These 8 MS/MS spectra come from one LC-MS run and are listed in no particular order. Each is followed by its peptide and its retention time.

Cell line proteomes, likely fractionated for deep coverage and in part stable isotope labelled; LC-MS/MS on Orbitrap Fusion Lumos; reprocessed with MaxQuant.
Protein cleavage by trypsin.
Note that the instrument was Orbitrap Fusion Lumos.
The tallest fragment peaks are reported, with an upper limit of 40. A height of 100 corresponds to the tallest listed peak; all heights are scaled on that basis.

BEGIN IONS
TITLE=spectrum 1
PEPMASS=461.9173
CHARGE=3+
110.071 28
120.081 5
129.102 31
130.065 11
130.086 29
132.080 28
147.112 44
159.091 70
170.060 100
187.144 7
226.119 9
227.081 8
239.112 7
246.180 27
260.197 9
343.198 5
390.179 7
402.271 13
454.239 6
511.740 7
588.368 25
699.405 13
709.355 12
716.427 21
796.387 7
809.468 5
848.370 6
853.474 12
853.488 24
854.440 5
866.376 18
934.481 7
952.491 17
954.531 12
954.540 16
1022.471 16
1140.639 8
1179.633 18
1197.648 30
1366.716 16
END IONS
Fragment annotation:
- y1, 147.112
- y2, 246.180
- y4, 402.271
- y6, 588.368
- y7, 716.427
- y8, 853.488
- y9, 954.540
- y11, 1140.639
- y12, 1197.648
- b7, 796.387
- y1-H2O, 129.102
- y1-NH3, 130.086
- y7-NH3, 699.405
- y12-H2O, 1179.633
- b7-NH3++, 390.179
- b8-NH3, 866.376
- b10-NH3, 1022.471
- b10-NH3++, 511.740
- int TH, 239.112
- int SVGV, 343.198
- imm. H, 110.071
- imm. W, 159.091
Hits:
#1 WGSVTHQSVGVVK (confidence 99%)
Eluted at 6.2 min

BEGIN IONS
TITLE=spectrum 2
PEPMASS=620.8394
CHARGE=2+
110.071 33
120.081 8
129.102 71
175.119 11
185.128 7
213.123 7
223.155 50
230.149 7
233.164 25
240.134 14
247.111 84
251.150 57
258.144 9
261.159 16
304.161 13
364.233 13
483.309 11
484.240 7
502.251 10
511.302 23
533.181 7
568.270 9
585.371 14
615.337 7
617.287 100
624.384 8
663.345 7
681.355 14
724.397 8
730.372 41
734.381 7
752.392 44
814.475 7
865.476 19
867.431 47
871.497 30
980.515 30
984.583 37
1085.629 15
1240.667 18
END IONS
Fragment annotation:
- y1, 175.119
- y2, 304.161
- y5, 617.287
- y6, 730.372
- y7, 867.431
- y8, 980.515
- b2, 261.159
- b4, 511.302
- b5, 624.384
- a2, 233.164
- a4, 483.309
- prec, 1240.667
- int ILH, 364.233
- imm. H, 110.071
- imm. F, 120.081
Hits:
#1 FILHIPSEER (confidence 99%)
Eluted at 9.5 min

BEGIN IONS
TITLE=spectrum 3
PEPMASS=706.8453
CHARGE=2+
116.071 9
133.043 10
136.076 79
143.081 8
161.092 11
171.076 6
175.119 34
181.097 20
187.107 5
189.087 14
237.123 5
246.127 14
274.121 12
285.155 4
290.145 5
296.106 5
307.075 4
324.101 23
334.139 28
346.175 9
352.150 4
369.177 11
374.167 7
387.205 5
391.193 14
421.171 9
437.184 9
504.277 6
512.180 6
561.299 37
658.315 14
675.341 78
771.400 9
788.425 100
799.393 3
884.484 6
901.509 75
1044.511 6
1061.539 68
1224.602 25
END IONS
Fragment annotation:
- y1, 175.119
- y2, 290.145
- y3, 391.193
- y4, 504.277
- y5, 561.299
- y6, 675.341
- y7, 788.425
- y8, 901.509
- y9, 1061.539
- y10, 1224.602
- b2, 189.087
- b3, 352.150
- b4, 512.180
- y3-NH3, 374.167
- y6-NH3, 658.315
- y7-NH3, 771.400
- y8-NH3, 884.484
- y9-NH3, 1044.511
- b2-H2O, 171.076
- b3-H2O, 334.139
- a2, 161.092
- int C(+57.02)L-CO, 246.127
- int C(+57.02)L, 274.121
- int LNG, 285.155
- int YC(+57.02)-CO, 296.106
- int YC(+57.02), 324.101
- int C(+57.02)LL, 387.205
- int YC(+57.02)L, 437.184
- imm. C(cam), 133.043
- imm. Y, 136.076
Hits:
#1 STYC(+57.02)LLNGLTDR (confidence 99%)
Eluted at 11.6 min

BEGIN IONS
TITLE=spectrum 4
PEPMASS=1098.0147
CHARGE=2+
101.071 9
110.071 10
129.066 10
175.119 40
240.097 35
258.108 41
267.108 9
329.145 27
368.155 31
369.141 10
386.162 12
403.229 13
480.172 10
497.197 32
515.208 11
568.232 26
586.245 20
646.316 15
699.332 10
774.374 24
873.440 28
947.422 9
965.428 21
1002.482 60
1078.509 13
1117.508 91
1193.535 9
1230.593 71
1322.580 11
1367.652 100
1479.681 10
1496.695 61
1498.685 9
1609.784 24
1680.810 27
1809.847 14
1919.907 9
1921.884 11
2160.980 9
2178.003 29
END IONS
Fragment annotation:
- y1, 175.119
- y3, 403.229
- y5, 646.316
- y6, 774.374
- y7, 873.440
- y8, 1002.482
- y9, 1117.508
- y10, 1230.593
- y11, 1367.652
- y12, 1496.695
- y13, 1609.784
- y14, 1680.810
- y15, 1809.847
- b2, 258.108
- b3, 386.162
- b4, 515.208
- b5, 586.245
- b6, 699.332
- b8, 965.428
- b9, 1078.509
- b10, 1193.535
- b11, 1322.580
- y12-NH3, 1479.681
- y16-H2O, 1919.907
- b2-H2O, 240.097
- b3-H2O, 368.155
- b3-NH3, 369.141
- b4-H2O, 497.197
- b5-H2O, 568.232
- b8-H2O, 947.422
- int EH, 267.108
- int QEA, 329.145
- imm. Q, 101.071
- imm. H, 110.071
Hits:
#1 EQQEAIEHIDEVQNEIDR (confidence 99%)
Eluted at 9.6 min

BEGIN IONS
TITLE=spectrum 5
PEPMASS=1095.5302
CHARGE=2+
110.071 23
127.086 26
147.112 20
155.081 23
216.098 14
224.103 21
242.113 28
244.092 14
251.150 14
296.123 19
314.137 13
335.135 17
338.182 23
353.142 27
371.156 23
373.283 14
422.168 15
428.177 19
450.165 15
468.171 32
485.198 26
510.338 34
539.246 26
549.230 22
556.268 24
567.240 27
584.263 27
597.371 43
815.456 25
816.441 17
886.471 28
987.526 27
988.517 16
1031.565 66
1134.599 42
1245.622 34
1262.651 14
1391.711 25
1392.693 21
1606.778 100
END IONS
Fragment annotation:
- y1, 147.112
- y3, 373.283
- y4, 510.338
- y5, 597.371
- y8, 886.471
- y9, 987.526
- y10, 1134.599
- y11, 1262.651
- y12, 1391.711
- y14, 1606.778
- b2, 155.081
- b3, 242.113
- b4, 371.156
- b5, 485.198
- b6, 584.263
- y11-NH3, 1245.622
- b3-H2O, 224.103
- b4-H2O, 353.142
- b5-NH3, 468.171
- b6-NH3, 567.240
- a2, 127.086
- a6, 556.268
- int SQ, 216.098
- int EN, 244.092
- int HL, 251.150
- int PSE-H2O, 296.123
- int PSE, 314.137
- int SHL, 338.182
- int PSEN, 428.177
- imm. H, 110.071
Hits:
#1 GPSENVSQEQFTASMSHLLK (confidence 99%)
Eluted at 11.3 min

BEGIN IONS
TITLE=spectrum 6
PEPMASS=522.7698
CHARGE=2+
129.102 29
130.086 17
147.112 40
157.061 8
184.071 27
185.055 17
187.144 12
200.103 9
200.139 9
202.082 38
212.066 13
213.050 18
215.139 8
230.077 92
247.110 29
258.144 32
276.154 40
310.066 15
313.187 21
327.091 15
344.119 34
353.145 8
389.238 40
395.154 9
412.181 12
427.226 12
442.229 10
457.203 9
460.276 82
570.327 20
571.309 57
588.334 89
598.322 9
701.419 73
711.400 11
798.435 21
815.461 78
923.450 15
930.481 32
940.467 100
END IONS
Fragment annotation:
- y1, 147.112
- y2, 276.154
- y3, 389.238
- y4, 460.276
- y5, 588.334
- y6, 701.419
- y7, 815.461
- y8, 930.481
- b2, 230.077
- b3, 344.119
- b4, 457.203
- y1-H2O, 129.102
- y1-NH3, 130.086
- y2-H2O, 258.144
- y5-H2O, 570.327
- y5-NH3, 571.309
- y7-NH3, 798.435
- b2-H2O, 212.066
- b2-NH3, 213.050
- b3-NH3, 327.091
- a2, 202.082
- int QA, 200.103
- int IQA, 313.187
- int NIQA, 427.226
- int QALE, 442.229
Hits:
#1 NDNIQALEK (confidence 99%)
Eluted at 6.0 min

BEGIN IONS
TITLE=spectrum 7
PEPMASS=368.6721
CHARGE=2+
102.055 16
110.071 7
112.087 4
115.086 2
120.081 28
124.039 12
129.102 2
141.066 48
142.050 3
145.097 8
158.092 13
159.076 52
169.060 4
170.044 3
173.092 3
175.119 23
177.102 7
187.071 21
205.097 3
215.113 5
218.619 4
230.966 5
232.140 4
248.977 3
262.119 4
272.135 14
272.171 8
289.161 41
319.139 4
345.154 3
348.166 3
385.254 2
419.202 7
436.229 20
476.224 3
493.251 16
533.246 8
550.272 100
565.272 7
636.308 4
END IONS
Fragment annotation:
- y1, 175.119
- y2, 232.140
- y3, 289.161
- y4, 436.229
- y4++, 218.619
- y5, 493.251
- y6, 550.272
- b2, 187.071
- y1-NH3, 158.092
- y2-NH3, 215.113
- y3-NH3, 272.135
- y4-NH3, 419.202
- y5-NH3, 476.224
- y6-NH3, 533.246
- b2-H2O, 169.060
- a2, 159.076
- int GF-CO, 177.102
- int GF, 205.097
- int GGF, 262.119
- int GGFG, 319.139
- imm. E, 102.055
- imm. R-NH3, 112.087
- imm. F, 120.081
Hits:
#1 GEGGFGGR (confidence 99%)
Eluted at 3.3 min

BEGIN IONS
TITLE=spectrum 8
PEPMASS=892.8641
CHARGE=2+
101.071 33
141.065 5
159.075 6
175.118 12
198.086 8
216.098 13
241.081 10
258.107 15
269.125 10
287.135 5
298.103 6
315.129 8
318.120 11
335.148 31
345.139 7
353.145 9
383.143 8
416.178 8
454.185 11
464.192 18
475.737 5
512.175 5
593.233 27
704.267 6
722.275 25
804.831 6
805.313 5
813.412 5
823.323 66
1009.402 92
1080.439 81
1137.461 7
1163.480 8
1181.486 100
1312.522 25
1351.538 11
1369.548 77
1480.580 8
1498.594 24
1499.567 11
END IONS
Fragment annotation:
- y1, 175.118
- y2, 335.148
- y3, 464.192
- y4, 593.233
- y5, 722.275
- y6, 823.323
- y7, 1009.402
- y8, 1080.439
- y9, 1181.486
- y10, 1312.522
- y11, 1369.548
- y12, 1498.594
- b2, 159.075
- b3, 287.135
- b4, 416.178
- y2-NH3, 318.120
- y5-H2O, 704.267
- y6-H2O, 805.313
- y9-H2O, 1163.480
- y11-H2O, 1351.538
- y12-H2O, 1480.580
- b2-H2O, 141.065
- b3-H2O, 269.125
- int SQ-H2O, 198.086
- int SQ, 216.098
- int QE, 258.107
- int QEG, 315.129
- int SQE, 345.139
- imm. Q, 101.071
Hits:
#1 ASQEGMTAWTEEEC(+57.02)R (confidence 99%)
Eluted at 8.3 min